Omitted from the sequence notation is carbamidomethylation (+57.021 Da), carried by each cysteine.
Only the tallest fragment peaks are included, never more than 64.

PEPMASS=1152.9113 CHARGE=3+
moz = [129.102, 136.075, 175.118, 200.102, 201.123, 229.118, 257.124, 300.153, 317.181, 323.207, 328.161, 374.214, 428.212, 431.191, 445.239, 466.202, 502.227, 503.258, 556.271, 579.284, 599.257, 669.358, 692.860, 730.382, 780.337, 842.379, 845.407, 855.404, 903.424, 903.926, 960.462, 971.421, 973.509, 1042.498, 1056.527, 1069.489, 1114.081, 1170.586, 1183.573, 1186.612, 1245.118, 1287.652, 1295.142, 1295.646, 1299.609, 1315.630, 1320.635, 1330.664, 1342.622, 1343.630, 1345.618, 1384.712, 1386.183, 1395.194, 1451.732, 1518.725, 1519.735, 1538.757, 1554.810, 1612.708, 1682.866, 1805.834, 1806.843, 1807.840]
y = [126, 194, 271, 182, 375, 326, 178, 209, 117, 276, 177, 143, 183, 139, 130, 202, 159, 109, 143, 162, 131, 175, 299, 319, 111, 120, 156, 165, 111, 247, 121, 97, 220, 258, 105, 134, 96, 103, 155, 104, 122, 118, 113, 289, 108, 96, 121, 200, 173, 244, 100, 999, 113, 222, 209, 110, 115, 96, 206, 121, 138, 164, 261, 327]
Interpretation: DIAQQLQATCTSLGSSIQGLPTNVKDQVQ[Deamidated]QAR, probability 90% or DIAQQLQATCTSLGSSIQGLPTNVKDQVQQ[Deamidated]AR, probability 5%
The fragments leave the site open.
Mods: deamidation on Q29 | Chemical formula: C143H242N44O53S | Calculated monoisotopic mass: 3455.7315 Da | Error: -5.6 ppm | Protein: Perilipin-3 (PLIN3, O60664) | Position in protein: 332-363 | Precursor neutral mass: 3455.712 Da
Assigned peaks, assuming the first: 175.118 (y1), 200.102 (AQ internal), 201.123 (a2), 229.118 (b2), 257.124 (QQ internal), 300.153 (b3), 328.161 (AQQ internal), 374.214 (y3), 428.212 (b4), 503.258 (y4), 556.271 (b5), 669.358 (b6), 692.860 (y12++), 730.382 (y6), 845.407 (y7), 973.509 (y8), 1114.081 (y21++), 1186.612 (y10), 1287.652 (y11), 1295.142 (y24++), 1295.646 (y24++ iso1), 1330.664 (y25++), 1384.712 (y12), 1386.183 (y26-NH3++), 1554.810 (y14), 1682.866 (y15)

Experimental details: Biological source: Homo sapiens. Conditions of this sample: clinical group: histologically normal; time: fetal; material: testis; extract: basic reversed-phase peptide fractionation; method: basic reversed-phase fractionation, LTQ Orbitrap Elite; fraction: 21. Protease used: trypsin. Fragment ions were generated by HCD.